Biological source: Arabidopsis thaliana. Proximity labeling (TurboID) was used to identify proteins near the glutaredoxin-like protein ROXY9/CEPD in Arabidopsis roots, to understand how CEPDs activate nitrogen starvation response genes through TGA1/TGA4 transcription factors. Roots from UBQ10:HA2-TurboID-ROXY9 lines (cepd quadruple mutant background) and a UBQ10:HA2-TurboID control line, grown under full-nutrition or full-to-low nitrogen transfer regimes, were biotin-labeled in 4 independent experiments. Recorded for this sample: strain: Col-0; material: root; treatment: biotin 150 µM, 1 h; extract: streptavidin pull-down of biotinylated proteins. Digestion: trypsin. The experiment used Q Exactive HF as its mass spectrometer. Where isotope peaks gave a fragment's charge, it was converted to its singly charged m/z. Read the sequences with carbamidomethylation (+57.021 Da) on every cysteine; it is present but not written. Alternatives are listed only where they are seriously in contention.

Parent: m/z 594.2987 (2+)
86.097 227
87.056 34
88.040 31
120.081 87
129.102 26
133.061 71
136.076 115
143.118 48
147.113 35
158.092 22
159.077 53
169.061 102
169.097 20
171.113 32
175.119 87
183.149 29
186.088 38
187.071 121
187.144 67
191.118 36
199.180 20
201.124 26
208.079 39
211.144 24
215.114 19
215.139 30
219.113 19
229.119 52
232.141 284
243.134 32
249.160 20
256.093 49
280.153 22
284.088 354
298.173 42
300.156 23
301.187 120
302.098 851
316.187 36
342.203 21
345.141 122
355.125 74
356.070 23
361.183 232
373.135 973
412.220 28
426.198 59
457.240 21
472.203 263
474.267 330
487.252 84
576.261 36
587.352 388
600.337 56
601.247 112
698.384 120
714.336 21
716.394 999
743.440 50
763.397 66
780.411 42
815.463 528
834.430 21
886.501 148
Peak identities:
m/z 175.12: y1
m/z 232.14: y2
m/z 361.18: y3
m/z 474.27: y4
m/z 587.35: y5
m/z 716.39: y6
m/z 815.46: y7
m/z 886.50: y8
m/z 187.07: b2
m/z 302.10: b3
m/z 373.14: b4
m/z 472.20: b5
m/z 601.25: b6
m/z 714.34: b7
m/z 158.09: y1-NH3
m/z 215.11: y2-NH3
m/z 457.24: y4-NH3
m/z 698.38: y6-H2O
m/z 169.06: b2-H2O
m/z 284.09: b3-H2O
m/z 355.13: b4-H2O
m/z 159.08: a2
m/z 345.14: a4
m/z 143.12: AV-CO internal
m/z 171.11: AV internal
m/z 201.12: VE-CO internal
m/z 215.14: EI-CO internal
m/z 229.12: VE internal
m/z 243.13: EI internal
m/z 300.16: AVE internal
m/z 342.20: VEI internal
m/z 86.10: L/I immonium
m/z 88.04: D immonium
Likeliest peptide: [+27.9949]-GTDAVEILEGR (strong, 85%)
Modified residues: formylation on the N-terminus
Formula: C49H82N14O20
Calculated mass: 1186.5830 Da
Error: -0.1 ppm
Matched intensity: 83%
Measured neutral mass: 1186.583 Da